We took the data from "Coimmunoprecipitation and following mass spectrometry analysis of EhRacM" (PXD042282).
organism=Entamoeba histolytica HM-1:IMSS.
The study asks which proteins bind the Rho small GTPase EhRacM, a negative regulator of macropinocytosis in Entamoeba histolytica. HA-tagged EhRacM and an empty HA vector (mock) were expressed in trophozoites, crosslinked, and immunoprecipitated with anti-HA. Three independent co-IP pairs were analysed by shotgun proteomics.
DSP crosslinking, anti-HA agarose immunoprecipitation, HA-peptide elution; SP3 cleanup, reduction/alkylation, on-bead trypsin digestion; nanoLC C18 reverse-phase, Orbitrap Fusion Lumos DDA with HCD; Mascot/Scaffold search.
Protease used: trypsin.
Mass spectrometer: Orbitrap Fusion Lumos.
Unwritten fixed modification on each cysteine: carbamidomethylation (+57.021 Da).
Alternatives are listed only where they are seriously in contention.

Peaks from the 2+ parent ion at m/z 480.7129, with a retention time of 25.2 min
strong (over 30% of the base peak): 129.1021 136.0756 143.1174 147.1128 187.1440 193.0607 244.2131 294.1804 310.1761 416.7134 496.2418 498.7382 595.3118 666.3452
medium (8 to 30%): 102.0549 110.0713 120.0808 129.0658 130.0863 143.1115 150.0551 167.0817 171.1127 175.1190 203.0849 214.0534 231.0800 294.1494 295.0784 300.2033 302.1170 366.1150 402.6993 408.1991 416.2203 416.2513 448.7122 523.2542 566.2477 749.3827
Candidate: M[+15.9949]M[+15.9949]AVGEYK, 99%
Modified residues: oxidation on M1 and oxidation on M2
Calculated monoisotopic mass: 959.4092 Da
Precursor error: +2.1 ppm
Intensity explained: 49%
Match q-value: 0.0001
Protein match: Adenylyl cyclase-associated protein (EHI_136150, C4M295)
Observed mass: 959.411 Da
Order taken from the database: G5-E6
Identified fragments:
y1	147.1128
y2	310.1761
y4	496.2418
y5	595.3118
y6	666.3452
b2	295.0784
b3	366.1150
y1-H2O	129.1021
y1-NH3	130.0863
y7-CH4SO	749.3827
b2-CH4SO	231.0800
b3-CH4SO	302.1170
p-CH4SO++	448.7122
imm E	102.0549
imm Y	136.0756